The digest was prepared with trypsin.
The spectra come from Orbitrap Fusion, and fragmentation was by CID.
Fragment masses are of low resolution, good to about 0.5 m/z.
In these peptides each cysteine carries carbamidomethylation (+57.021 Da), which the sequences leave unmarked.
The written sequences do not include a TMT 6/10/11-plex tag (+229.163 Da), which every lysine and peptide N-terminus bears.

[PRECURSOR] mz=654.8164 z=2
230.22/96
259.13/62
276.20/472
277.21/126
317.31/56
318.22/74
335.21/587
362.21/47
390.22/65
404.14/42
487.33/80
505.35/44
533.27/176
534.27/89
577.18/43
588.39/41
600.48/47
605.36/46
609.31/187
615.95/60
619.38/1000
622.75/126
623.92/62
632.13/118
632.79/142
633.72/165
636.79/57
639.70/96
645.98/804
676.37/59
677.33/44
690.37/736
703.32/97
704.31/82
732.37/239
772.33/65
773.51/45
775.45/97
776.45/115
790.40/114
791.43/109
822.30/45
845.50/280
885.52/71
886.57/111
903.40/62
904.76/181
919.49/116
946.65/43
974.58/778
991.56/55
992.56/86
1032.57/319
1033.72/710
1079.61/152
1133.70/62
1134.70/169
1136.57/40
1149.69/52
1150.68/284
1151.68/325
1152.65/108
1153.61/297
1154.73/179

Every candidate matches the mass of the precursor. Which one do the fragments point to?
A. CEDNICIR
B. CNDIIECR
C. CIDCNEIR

Answer: B (CNDIIECR).

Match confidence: secure
Explained peaks: 318.22 [y2-NH3] | 335.21 [y2] | 362.21 [a1] | 390.22 [b1] | 487.33 [b2-NH3] | 619.38 [b3] | 645.98 [precursor-H2O²⁺] | 690.37 [y5] | 732.37 [b4] | 845.50 [b5] | 919.49 [y7] | 974.58 [b6] | 1134.70 [b7]